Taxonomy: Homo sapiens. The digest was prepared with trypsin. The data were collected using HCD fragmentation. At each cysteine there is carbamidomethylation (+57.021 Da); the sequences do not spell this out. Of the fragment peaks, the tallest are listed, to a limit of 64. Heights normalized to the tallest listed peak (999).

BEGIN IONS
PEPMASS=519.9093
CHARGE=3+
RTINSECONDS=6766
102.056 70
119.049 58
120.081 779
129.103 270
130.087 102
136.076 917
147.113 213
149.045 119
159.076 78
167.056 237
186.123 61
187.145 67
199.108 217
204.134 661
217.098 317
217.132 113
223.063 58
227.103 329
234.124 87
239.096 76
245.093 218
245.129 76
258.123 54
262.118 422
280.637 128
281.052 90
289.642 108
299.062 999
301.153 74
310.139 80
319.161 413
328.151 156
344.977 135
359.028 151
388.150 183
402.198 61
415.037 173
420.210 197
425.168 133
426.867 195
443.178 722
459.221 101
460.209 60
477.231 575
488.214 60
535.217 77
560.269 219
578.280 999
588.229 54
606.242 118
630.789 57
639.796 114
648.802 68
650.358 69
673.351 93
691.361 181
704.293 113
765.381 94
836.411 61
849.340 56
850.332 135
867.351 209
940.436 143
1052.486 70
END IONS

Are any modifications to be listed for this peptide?
No, there is none to report.

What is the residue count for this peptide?
14 amino acid residues.

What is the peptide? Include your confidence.
1) FNPETDYLTGTDGK - 0.99

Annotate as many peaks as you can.
  102.06 immonium E
  120.08 immonium F
  129.10 y1-H2O
  130.09 y1-NH3
  136.08 immonium Y
  147.11 y1
  159.08 int TG
  186.12 y2-H2O
  199.11 int PE-CO
  204.13 y2
  227.10 int PE
  234.12 a2
  245.09 b2-NH3
  262.12 b2
  280.64 y6-H2O^2+
  289.64 y6^2+
  301.15 y3-H2O
  310.14 int PET-H2O
  319.16 y3
  328.15 int PET
  402.20 y4-H2O
  420.21 y4
  443.18 int PETD
  459.22 y5-H2O
  460.21 y5-NH3
  477.23 y5
  488.21 b4
  560.27 y6-H2O
  578.28 y6
  606.24 int PETDY
  639.80 y12-H2O^2+
  648.80 y12^2+
  673.35 y7-H2O
  691.36 y7
  704.29 b6
  836.41 y8-H2O
  849.34 b7-H2O
  850.33 b7-NH3
  867.35 b7
  1052.49 y10-H2O

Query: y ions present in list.
y1, y2, y3, y4, y5, y6, y7 and y12.

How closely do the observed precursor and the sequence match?
The m/z calculates to 519.9071, so the error is +4.2 ppm.

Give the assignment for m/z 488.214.
The peak at m/z 488.214 is assigned to b4, which represents the first 4 residues (FNPE), charge 1+.

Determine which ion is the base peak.
Ion: y6. m/z: 578.280. Corresponds to the last 6 residues (TGTDGK), charge 1+.